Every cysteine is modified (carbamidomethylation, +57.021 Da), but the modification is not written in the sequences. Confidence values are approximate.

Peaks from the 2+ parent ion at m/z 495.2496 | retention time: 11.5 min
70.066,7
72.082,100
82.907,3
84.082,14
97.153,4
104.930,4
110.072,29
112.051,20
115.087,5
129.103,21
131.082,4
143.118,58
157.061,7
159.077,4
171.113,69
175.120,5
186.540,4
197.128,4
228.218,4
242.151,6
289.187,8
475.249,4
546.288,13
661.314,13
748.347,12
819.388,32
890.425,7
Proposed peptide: VAASDAADAAK (prob. 0.99)
Chemical formula: C40H68N12O17; Precursor mass error: +2.1 ppm; Explained intensity: 79%; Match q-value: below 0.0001; From protein: Uncharacterized protein (Pden_3168, A1B6V5); Protein positions: 49-59; Species: Paracoccus denitrificans; Precursor neutral mass: 988.485 Da; Order not shown by the fragments: A7-D8, A9-K11
Assigned peaks:
72.082: imm. V
84.082: imm. K-17
129.103: y1-18
131.082: int AS-28
143.118: a2
159.077: int AS
171.113: b2
242.151: b3
289.187: y3
475.249: y5
546.288: y6
661.314: y7
748.347: y8
819.388: y9
890.425: y10

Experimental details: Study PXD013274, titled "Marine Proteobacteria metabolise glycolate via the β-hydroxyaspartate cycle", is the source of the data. The sample originates from Paracoccus denitrificans PD1222. Experimental condition: strain: PD1222; material: cells; time: mid-exponential phase; extract: SDS lysate, tryptic peptides (SP3). Peptides were produced with trypsin as the protease. The instrument in this experiment was Q Exactive.